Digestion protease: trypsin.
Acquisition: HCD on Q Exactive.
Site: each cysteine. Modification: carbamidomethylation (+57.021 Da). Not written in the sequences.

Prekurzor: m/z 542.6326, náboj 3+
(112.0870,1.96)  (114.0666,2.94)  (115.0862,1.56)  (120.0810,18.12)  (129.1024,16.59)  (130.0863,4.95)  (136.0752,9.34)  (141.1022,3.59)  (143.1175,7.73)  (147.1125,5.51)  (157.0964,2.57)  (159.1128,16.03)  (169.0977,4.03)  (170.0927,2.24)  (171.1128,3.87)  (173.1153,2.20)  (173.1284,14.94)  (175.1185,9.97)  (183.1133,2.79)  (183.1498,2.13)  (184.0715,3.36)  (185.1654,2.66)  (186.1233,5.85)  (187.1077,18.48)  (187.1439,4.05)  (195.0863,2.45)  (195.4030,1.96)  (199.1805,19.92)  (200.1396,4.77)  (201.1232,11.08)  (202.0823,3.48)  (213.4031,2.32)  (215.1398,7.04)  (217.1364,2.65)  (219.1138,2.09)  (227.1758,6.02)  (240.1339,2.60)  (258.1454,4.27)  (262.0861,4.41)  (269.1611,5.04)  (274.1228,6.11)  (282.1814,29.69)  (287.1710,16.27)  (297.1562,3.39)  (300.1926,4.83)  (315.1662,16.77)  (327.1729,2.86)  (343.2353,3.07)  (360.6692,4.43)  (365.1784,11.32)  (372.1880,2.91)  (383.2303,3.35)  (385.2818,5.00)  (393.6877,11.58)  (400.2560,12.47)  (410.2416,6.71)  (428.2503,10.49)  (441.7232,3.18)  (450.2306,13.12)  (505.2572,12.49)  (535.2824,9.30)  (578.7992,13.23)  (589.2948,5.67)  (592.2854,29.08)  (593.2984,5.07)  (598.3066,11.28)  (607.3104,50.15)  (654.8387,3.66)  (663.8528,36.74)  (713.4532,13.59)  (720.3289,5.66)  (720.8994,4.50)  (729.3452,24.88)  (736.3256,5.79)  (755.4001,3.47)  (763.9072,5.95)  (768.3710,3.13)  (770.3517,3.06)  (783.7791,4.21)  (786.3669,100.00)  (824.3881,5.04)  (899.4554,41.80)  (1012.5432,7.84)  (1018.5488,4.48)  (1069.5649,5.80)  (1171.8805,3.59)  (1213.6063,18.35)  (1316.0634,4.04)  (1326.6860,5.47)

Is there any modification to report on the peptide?
The answer is no.

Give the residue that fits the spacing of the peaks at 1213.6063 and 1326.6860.
Here the gap is 113.0797, a match for leucine or isoleucine (L/I) with its residue mass of 113.0841.

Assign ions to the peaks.
y1 +R (175.1185), y5 (505.2572), y6 +S (592.2854), y7 +H (729.3452), y7²⁺ (365.1784), y8 +G (786.3669), y8²⁺ (393.6877), y9 +I (899.4554), y9²⁺ (450.2306), y10 +L (1012.5432), y11 +G (1069.5649), y11²⁺ (535.2824), y12²⁺ +S (578.7992), y13 +G (1213.6063), y13²⁺ (607.3104), y14 +I (1326.6860), y14²⁺ (663.8528), y16²⁺ +SI (763.9072), b2 +VS (187.1077), b3 +I (300.1926), y8-H2O (768.3710), y9-NH3²⁺ (441.7232), y13-H2O²⁺ (598.3066), y14-H2O²⁺ (654.8387), y16-NH3²⁺ (755.4001), b2-H2O (169.0977), b3-H2O (282.1814), a2 (159.1128), internal-IG-CO (143.1175), internal-IG (171.1128), internal-SI-CO (173.1284), internal-SI-H2O (183.1133), internal-GSG-H2O (184.0715), internal-GH (195.0863), internal-II-CO (199.1805), internal-SI (201.1232), internal-GSG (202.0823), internal-II (227.1758), internal-IGS-H2O (240.1339), internal-IGS (258.1454), internal-MAA (274.1228), internal-IGSG (315.1662), imm. R-NH3 (112.0870)

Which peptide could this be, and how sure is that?
VSIIGSGLIGHSGMAAR [high, 99%]